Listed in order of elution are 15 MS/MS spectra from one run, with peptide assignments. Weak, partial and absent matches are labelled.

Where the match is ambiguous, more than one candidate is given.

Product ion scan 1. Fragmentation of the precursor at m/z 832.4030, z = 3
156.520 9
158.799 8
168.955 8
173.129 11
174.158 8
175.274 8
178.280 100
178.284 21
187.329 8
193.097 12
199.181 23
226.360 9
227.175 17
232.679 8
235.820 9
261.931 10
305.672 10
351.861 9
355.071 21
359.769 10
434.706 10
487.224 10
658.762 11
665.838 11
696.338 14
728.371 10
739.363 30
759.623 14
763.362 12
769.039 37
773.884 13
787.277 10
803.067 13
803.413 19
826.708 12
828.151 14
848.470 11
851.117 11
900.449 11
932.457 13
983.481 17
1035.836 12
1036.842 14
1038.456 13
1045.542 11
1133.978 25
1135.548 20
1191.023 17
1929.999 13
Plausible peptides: unknown

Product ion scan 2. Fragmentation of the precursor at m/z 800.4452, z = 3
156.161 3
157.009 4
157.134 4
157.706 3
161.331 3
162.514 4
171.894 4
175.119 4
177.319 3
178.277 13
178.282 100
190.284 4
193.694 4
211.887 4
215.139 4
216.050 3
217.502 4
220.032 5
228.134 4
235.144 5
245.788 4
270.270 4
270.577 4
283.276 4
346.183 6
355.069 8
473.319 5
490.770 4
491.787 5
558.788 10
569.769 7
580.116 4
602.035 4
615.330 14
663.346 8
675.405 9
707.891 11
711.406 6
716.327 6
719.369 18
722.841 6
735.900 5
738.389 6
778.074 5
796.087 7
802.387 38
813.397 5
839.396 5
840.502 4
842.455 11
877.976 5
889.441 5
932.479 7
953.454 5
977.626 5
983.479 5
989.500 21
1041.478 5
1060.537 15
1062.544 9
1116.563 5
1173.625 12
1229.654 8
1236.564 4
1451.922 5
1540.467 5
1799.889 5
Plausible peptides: unidentified

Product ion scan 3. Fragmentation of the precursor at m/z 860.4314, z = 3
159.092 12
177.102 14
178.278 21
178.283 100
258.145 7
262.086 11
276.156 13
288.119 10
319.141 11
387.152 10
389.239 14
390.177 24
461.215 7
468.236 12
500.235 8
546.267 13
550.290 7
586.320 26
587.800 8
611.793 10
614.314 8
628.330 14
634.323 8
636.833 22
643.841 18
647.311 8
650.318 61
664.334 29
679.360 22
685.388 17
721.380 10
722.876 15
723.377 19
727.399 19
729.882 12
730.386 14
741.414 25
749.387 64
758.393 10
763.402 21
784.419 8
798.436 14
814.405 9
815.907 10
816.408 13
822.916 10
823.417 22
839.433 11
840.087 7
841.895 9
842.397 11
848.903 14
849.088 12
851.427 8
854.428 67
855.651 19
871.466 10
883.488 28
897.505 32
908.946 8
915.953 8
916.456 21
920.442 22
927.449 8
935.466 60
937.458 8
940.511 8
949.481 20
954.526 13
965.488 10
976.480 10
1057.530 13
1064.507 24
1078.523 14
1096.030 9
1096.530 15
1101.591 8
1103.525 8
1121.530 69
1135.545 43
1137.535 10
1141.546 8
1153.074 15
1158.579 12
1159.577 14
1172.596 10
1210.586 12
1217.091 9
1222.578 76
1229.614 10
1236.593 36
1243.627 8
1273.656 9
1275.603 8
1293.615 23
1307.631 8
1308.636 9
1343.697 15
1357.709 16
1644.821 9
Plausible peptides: none found

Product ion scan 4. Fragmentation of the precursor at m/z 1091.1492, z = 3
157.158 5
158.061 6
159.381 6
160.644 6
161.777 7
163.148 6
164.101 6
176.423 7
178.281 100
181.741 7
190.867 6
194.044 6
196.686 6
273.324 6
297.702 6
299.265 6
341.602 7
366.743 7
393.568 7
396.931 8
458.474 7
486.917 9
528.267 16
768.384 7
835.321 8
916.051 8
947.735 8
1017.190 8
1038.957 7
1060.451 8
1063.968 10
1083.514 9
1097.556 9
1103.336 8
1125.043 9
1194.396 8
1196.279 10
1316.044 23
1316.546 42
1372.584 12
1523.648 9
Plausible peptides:
- DADLLISEC[+71.0371]NFYADQDGTSAGHMNSLEAGR 60%
Fragment assignments:
y24++ isotope: 1316.546
y24++: 1316.044
b5: 528.267
y25++: 1372.584
y20++: 1063.968

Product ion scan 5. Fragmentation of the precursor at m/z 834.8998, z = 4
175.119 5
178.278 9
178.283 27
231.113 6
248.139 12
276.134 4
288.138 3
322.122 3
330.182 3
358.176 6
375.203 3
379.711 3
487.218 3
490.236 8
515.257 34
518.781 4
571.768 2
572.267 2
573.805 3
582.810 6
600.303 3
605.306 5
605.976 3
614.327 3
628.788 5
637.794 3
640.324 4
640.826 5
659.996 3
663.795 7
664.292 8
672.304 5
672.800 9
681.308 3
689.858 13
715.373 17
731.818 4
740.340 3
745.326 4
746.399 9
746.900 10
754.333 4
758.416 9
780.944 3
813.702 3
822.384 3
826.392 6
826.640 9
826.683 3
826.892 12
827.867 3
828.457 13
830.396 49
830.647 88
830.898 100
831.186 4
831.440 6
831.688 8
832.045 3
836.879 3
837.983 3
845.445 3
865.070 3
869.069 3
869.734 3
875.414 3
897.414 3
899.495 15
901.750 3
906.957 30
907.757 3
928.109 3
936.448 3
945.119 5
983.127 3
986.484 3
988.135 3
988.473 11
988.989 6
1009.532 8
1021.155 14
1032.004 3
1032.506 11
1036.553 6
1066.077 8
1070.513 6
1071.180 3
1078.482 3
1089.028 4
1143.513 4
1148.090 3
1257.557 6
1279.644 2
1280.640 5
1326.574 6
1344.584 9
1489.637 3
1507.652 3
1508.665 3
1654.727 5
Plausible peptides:
- QFVELQHDYNSYFC[+71.0371]IVDQHAITVPQDR 90%
Fragment assignments:
parent-NH3++++ isotope: 830.898
parent-NH3++++: 830.647
parent-H2O++++: 830.396
y4: 515.257
y15++: 906.957
y6: 715.373
y8: 899.495
y25+++: 1021.155
y12++: 689.858
y7: 828.457
a2: 248.139
y13++ isotope: 746.900
y13++: 746.399
b11-NH3++: 672.800
b11-NH3: 1344.584
b8-H2O++: 490.236
y10++: 582.810
y9: 1036.553
b3-NH3: 358.176
b10-NH3: 1257.557
y1: 175.119
b11-H2O++: 672.304
b10-H2O++: 628.788
y23+++: 945.119
b13-NH3: 1654.727
y11++ isotope: 640.826
y18++: 1089.028
b12-NH3++: 754.333
y11++: 640.324
y9++: 518.781
b2: 276.134
b9-NH3: 1143.513
y10-H2O++: 573.805
y5: 614.327
int C[+71.0371]I: 288.138
y17++: 1032.004
b11++: 681.308
b10++: 637.794
y24+++: 988.135
int FC[+71.0371]: 322.122
b3: 375.203
b12-NH3 isotope: 1508.665
b17-NH3++: 1078.482
b5-NH3: 600.303
b4-NH3: 487.218
b13-NH3++: 827.867
b12-NH3: 1507.652
b9-H2O++ isotope: 572.267
y11: 1279.644
b9-H2O++: 571.768

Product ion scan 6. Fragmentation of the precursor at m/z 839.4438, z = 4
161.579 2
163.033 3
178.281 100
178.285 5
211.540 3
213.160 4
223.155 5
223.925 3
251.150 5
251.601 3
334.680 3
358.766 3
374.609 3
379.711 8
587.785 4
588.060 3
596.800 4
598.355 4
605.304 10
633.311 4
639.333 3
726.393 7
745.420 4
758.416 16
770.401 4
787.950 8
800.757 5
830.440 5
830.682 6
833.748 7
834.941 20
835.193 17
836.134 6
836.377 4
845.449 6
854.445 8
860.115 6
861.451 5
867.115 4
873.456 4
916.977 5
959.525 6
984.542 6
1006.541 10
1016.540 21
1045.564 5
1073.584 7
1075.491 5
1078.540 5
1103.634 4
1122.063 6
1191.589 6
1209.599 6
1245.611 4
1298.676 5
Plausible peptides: unknown

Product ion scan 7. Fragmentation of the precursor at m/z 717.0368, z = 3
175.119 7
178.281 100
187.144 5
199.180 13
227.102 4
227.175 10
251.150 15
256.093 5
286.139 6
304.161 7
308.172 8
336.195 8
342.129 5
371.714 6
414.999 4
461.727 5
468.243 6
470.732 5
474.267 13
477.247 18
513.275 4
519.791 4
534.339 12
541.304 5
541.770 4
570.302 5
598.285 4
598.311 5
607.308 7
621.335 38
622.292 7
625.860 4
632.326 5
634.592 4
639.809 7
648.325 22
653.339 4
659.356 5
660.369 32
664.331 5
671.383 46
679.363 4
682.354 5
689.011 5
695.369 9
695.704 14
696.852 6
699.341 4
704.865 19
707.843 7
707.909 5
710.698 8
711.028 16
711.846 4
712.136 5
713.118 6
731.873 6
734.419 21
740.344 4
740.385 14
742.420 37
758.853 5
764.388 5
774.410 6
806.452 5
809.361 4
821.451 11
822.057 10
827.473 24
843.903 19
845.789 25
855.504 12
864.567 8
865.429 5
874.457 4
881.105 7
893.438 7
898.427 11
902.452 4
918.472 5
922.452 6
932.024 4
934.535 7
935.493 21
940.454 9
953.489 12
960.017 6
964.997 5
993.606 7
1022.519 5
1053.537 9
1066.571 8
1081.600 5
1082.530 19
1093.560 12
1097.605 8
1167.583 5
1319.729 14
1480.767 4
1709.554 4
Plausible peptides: no peptide assigned

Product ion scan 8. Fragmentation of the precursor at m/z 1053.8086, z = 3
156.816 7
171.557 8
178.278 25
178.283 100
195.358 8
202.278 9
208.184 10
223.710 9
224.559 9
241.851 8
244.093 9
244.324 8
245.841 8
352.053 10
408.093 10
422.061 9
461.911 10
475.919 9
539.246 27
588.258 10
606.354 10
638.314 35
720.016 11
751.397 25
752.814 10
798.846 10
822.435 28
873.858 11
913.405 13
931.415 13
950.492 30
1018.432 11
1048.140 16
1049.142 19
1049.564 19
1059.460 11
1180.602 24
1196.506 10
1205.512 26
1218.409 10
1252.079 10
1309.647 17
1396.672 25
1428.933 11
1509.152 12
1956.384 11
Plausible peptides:
- EYTEHASITDGGNETSASEMVQALVNDYK 90%
Molecular formula: C132H203N35O53S
Calculated monoisotopic mass: 3158.3986 Da
Share of listed intensity explained: 43%
Cleavages seen: 11 of 28
Stretches of unproven order: E1-I8, T9-E14, T15-A17, N26-K29
Fragment assignments:
y5: 638.314
y8: 950.492
y7: 822.435
y4: 539.246
y6: 751.397
y12: 1396.672
y10: 1180.602
y9: 1049.564
y11: 1309.647
parent-NH3+++: 1048.140
b8: 931.415
b8-H2O: 913.405
b17-NH3++: 873.858
b14++: 752.814
b23-NH3++: 1196.506
int NE: 244.093

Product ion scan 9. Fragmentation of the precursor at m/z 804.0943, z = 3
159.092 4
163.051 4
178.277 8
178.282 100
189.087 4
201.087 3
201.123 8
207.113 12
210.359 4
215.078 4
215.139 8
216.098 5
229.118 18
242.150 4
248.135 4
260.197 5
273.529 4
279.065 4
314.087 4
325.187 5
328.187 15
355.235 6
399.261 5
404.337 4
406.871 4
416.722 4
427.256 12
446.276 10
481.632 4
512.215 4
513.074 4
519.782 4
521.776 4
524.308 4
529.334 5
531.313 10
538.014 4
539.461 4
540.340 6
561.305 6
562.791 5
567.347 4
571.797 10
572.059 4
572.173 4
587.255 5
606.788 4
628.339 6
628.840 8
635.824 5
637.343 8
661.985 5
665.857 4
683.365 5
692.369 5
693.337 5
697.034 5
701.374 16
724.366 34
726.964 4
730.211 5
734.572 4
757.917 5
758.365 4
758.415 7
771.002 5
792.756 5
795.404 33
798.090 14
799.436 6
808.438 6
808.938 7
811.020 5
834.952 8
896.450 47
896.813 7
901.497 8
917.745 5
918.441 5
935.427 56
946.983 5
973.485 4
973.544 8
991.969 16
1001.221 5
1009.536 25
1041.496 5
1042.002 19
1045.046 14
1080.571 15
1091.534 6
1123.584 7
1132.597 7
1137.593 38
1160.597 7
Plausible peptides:
- IGLAGTSMGGITTLGALTAYDWIK 90%
Molecular formula: C109H176N26O33S
Calculated monoisotopic mass: 2409.2614 Da
Share of listed intensity explained: 29%
Cleavages seen: 11 of 23
Stretches of unproven order: I1-A4, G5-T13, I23-K24
Fragment assignments:
y7: 896.450
y10: 1137.593
y5: 724.366
y6: 795.404
y8: 1009.536
y9: 1080.571
parent-H2O+++: 798.090
y3: 446.276
b13: 1160.597
a13: 1132.597
y4: 561.305
b4: 355.235
y2: 260.197
int GLA: 242.150
imm. W: 159.092

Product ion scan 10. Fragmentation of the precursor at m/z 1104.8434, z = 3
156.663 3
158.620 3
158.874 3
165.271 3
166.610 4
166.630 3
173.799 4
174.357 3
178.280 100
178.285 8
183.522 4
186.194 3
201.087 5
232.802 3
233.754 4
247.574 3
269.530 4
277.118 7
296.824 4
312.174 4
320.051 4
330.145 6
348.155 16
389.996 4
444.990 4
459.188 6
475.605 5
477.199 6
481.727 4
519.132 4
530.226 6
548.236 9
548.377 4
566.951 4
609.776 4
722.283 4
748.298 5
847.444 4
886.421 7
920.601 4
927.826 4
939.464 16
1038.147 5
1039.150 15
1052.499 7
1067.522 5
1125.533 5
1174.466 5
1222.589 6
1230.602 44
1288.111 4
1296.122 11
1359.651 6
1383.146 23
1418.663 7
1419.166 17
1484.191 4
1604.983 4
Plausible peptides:
- EAFEAC[+71.0371]MPIFSLMGENIQYQGPAGSGQHTK 90%
Fragment assignments:
y25++: 1383.146
y26++ isotope: 1419.166
b3: 348.155
y10: 939.464
y24++: 1296.122
b5: 548.236
y17++: 886.421
y26++: 1418.663
b3-H2O: 330.145
b4-H2O: 459.188
b4: 477.199
b5-H2O: 530.226
b2: 201.087
y28+++: 1038.147
y21++: 1125.533
y11: 1067.522
b6: 722.283

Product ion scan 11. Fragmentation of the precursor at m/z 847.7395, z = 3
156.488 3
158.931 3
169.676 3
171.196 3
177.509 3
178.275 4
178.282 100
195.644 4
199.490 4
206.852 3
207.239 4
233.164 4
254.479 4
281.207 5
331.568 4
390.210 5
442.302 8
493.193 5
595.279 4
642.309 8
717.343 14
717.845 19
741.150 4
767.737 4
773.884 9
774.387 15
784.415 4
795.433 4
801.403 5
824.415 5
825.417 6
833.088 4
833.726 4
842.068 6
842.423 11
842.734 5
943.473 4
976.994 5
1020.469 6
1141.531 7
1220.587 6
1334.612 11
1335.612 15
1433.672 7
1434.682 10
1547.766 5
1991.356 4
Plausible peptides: none found

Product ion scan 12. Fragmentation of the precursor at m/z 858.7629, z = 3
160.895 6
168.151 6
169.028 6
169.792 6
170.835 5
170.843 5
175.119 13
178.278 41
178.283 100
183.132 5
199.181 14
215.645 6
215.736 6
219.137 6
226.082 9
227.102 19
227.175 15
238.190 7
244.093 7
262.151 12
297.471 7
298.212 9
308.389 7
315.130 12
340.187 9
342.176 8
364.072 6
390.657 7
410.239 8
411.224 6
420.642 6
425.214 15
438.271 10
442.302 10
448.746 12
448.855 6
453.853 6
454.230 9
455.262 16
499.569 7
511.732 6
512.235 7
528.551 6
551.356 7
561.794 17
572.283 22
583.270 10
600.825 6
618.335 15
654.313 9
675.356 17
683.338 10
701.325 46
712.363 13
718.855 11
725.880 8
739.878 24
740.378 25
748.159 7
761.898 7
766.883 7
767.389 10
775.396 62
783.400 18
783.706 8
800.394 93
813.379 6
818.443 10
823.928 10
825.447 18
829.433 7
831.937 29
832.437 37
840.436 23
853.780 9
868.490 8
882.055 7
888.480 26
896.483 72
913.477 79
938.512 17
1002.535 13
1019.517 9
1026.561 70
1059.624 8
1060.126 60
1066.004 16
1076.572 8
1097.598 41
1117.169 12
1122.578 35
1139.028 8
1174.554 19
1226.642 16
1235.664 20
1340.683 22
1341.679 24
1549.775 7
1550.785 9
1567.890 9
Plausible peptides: unidentified

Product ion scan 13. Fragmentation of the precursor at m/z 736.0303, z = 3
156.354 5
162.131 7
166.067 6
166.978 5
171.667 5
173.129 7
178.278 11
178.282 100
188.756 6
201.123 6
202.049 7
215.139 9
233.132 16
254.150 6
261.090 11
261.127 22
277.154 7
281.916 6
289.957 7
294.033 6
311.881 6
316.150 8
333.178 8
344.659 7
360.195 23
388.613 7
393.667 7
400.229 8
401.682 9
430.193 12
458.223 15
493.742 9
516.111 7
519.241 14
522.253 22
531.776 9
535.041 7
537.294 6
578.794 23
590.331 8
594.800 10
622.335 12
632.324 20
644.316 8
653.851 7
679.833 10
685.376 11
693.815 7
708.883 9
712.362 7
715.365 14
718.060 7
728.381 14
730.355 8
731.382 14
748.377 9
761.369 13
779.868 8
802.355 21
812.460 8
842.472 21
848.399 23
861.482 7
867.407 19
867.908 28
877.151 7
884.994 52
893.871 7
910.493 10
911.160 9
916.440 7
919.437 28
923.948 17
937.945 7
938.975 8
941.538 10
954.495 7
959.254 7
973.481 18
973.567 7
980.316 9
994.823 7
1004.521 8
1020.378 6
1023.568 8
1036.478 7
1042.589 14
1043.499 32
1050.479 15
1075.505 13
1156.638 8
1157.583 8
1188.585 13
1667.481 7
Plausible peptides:
- M(ox)LVLGDMLELGDLEETFHK 90%
Molecular formula: C97H156N22O32S2
Calculated monoisotopic mass: 2205.0697 Da
Share of listed intensity explained: 16%
Cleavages seen: 5 of 18
Stretches of unproven order: M1-L2, G5-E9, G11-K19
Fragment assignments:
y15++ isotope: 867.908
b3: 360.195
b2: 261.127
y15++: 867.407
y17++: 973.481
y16++: 923.948
a2: 233.132
y9: 1075.505
y10++: 594.800
parent-NH3+++: 730.355
b9-CH4SO: 954.495

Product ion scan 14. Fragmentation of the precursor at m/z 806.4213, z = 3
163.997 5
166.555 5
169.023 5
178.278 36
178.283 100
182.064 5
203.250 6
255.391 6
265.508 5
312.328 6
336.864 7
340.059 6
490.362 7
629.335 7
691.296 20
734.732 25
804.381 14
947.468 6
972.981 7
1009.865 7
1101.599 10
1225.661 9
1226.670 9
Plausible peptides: unidentified

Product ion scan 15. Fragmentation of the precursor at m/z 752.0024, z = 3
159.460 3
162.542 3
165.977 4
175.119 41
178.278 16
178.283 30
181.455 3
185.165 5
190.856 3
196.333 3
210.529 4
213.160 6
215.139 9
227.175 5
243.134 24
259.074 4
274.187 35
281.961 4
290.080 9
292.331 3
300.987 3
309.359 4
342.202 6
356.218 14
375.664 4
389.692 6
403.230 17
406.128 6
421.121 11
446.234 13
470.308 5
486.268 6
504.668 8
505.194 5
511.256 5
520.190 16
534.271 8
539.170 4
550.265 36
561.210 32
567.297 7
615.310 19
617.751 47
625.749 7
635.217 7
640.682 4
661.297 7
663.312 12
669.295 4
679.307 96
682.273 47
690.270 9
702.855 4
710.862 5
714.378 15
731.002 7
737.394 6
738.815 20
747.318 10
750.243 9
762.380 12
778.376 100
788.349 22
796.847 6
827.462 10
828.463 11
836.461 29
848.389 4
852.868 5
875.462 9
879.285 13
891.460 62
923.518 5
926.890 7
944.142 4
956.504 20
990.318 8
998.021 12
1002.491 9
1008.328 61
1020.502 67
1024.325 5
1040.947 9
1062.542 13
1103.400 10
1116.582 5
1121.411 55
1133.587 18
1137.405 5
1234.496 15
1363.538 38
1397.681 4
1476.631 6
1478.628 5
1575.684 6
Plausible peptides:
- C[+71.0371]DMVDDEELLELVEM[+15.9949]EVR 90%
Fragment assignments:
y6: 778.376
y5: 679.307
y8: 1020.502
y7: 891.460
b8: 1008.328
b9: 1121.411
y1: 175.119
b11: 1363.538
y4: 550.265
y2: 274.187
int EL: 243.134
y8-CH4SO: 956.504
y5-CH4SO: 615.310
y9: 1133.587
y3: 403.230
b4: 520.190
b10: 1234.496
y6-CH4SO: 714.378
int ELL: 356.218
y7++: 446.234
b7: 879.285
b3: 421.121
b9-H2O: 1103.400
y7-CH4SO: 827.462
int EL-CO: 215.139
y8-H2O: 1002.491
b6: 750.243
b2: 290.080
b8-H2O: 990.318
b5: 635.217
y9++: 567.297
y5-H2O: 661.297
int ELV: 342.202
y4-CH4SO: 486.268
b12: 1476.631
b13: 1575.684
int LV: 213.160
y6++: 389.692
int EM[+15.9949]E: 406.128
int LV-CO: 185.165
int LL: 227.175
int VEM[+15.9949]E: 505.194

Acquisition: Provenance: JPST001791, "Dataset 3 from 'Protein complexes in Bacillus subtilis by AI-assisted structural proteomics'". Sampled organism(s): Bacillus subtilis subsp. subtilis str. 168. The sample: strain: 168; material: cells, soluble proteome; treatment: in-cell crosslinking with DSSO; extract: crosslinked peptides enriched by cation exchange and size exclusion chromatography. Proteins were cut into peptides with trypsin. The mass spectrometer used for acquisition was Orbitrap Fusion Lumos.